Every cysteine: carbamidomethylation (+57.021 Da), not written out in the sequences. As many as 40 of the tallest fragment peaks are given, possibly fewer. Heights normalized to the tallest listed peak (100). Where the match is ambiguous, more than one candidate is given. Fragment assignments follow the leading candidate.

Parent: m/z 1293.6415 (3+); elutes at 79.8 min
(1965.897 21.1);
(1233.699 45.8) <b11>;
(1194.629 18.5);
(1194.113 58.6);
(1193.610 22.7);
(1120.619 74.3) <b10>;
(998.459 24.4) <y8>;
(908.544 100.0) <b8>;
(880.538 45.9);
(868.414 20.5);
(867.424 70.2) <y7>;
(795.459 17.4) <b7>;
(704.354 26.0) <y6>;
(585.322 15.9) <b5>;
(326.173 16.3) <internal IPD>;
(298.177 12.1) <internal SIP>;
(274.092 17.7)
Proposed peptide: RPMSIPIIPDIPIVDAQGGEDYENFLMYSDDVLR (0.60)
Neutral mass: 3877.903 Da

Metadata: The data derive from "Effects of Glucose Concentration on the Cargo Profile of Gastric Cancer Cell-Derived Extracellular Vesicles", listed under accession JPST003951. The sample under study is from Mus musculus. Conditions of this sample: strain: GAN-KP gastric cancer cells; material: extracellular vesicles from conditioned medium. The protease used was trypsin. Instrument: Q Exactive.